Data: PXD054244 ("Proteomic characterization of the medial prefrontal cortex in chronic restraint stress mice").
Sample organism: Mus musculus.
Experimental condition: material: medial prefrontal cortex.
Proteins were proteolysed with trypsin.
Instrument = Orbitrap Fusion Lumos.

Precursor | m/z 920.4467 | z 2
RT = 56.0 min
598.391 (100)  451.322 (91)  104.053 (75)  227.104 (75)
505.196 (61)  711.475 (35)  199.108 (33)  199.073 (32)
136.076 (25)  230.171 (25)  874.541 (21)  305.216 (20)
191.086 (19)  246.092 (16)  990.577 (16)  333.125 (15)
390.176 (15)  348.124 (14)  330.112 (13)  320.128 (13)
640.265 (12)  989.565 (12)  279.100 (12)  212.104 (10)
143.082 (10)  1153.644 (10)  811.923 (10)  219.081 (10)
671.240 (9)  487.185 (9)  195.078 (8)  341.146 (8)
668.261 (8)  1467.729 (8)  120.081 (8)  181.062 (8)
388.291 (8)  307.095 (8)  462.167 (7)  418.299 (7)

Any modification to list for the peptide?
Yes; acetylation on the N-terminus and a TMTpro tag on K12.

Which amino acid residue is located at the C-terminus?
K, that is, lysine.

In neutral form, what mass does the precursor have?
It is 1838.879 Da, since (m/z − 1.00728) × 2 gives that value.

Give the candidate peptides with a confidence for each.
[Acetyl]-SSMNPEYDYLFK[TMTpro]
P(correct): 99%

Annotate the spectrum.
104.053,imm. M
120.081,imm. F
136.076,imm. Y
191.086,internal SM-CO
199.073,b2-H2O
199.108,internal PE-CO
212.104,internal NP
219.081,internal SM
227.104,internal PE
246.092,internal MN
279.100,internal YD
305.216,cleaved tag
320.128,a3
330.112,b3-H2O
333.125,internal SMN
341.146,internal NPE
348.124,b3
451.322,y1
462.167,b4
505.196,internal PEYD
598.391,y2
668.261,internal PEYDY
671.240,b6-NH3
711.475,y3
874.541,y4
989.565,y5

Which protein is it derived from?
Ras-related protein Rab-1A (Rab1a, P62821), residues 2 to 13.

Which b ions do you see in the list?
b3 and b4.